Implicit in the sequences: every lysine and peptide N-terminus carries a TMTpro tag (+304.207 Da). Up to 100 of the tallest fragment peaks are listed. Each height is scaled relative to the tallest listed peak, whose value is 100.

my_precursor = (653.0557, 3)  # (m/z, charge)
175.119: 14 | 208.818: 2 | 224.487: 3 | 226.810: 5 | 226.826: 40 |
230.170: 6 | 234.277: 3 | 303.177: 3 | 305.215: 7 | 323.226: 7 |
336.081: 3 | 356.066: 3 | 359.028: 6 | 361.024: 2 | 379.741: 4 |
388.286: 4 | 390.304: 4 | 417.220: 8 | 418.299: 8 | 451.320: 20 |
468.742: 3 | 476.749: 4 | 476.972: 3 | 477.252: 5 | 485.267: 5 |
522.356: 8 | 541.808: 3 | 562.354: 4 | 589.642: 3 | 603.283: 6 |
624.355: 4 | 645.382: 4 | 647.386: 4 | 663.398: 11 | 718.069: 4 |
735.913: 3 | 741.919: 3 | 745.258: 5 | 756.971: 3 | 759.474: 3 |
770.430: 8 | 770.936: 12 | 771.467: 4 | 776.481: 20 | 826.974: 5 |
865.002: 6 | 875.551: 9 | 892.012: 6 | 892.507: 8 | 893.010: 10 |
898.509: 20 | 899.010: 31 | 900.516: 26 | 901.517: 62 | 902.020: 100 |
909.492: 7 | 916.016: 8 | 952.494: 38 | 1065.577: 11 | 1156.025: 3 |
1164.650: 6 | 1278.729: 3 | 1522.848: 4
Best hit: LGSTLVIPLRGENQR
Match probability: 99%
Molecular formula: C79[13C]7H150N24[15N]2O25 | Monoisotopic mass: 1956.1441 Da | Explained intensity: 34% | Cleavages seen: 11 of 14 | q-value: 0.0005 | Neutral mass: 1956.145 Da | Order taken from the database: P8-R10, G11-E12
Marked peaks: y(1) = 175.119; y(2) = 303.177; tag ion = 305.215; a(1) = 390.304; y(3) = 417.220; b(1) = 418.299; y(8)-NH3++ = 476.749; y(8)++ = 485.267; y(9)++ = 541.808; b(3) = 562.354; y(5) = 603.283; b(4)-H2O = 645.382; parent-NH3+++ = 647.386; b(4) = 663.398; y(13)++ = 741.919; y(14)++ = 770.430; y(14)++ isotope = 770.936; b(5) = 776.481; b(6) = 875.551; b(14)++ = 892.012; b(14)++ isotope = 892.507; b(14)++ 2nd isotope = 893.010; y(8)-NH3 = 952.494; y(9)-NH3 = 1065.577; y(10)-NH3 = 1164.650; y(14)-NH3 = 1522.848

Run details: Peptides were generated by digestion with trypsin. Run on Orbitrap Fusion Lumos.